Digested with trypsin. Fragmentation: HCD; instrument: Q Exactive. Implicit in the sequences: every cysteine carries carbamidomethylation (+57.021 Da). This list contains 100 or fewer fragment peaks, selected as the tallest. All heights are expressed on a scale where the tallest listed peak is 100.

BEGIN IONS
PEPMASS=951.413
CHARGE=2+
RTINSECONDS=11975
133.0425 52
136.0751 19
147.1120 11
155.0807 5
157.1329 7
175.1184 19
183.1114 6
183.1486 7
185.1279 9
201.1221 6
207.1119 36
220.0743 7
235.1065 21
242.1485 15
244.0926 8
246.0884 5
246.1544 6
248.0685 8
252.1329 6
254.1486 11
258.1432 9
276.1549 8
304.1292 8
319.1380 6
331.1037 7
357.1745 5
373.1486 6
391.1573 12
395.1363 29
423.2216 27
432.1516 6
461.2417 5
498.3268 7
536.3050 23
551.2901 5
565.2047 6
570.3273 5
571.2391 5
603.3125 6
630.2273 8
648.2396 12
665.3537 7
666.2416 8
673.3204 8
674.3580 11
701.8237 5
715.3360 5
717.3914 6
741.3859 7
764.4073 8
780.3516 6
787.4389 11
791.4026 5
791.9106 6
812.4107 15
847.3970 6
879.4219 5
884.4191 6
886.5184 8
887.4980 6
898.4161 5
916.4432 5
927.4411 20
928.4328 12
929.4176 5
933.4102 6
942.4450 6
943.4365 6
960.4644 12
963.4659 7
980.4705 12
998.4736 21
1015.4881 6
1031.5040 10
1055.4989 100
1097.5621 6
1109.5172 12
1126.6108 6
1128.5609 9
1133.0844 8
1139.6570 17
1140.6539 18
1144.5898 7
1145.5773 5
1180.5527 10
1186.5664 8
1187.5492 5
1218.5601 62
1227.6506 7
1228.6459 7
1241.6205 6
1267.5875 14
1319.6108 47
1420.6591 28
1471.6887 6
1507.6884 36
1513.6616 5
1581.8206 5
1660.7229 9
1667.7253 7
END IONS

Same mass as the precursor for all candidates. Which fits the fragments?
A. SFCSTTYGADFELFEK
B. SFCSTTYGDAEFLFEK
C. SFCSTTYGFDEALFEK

The answer is A. For the b and y ions, the match counts are 16 for A, 14 for B and 13 for C.

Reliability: firm
Annotation: 133.0425 is imm. C(cam); 136.0751 is imm. Y; 147.1120 is y_1; 207.1119 is a_2; 220.0743 is int. CS-CO; 235.1065 is b_2; 244.0926 is int. GAD; 248.0685 is int. CS; 258.1432 is y_2-H2O; 276.1549 is y_2; 391.1573 is int. GADF; 395.1363 is b_3; 423.2216 is y_3; 536.3050 is y_4; 565.2047 is b_5-H2O; 665.3537 is y_5; 701.8237 is y_12-H2O²⁺; 812.4107 is y_6; 927.4411 is y_7; 980.4705 is y_8-H2O; 998.4736 is y_8; 1055.4989 is y_9; 1218.5601 is y_10; 1319.6108 is y_11; 1420.6591 is y_12; 1507.6884 is y_13; 1667.7253 is y_14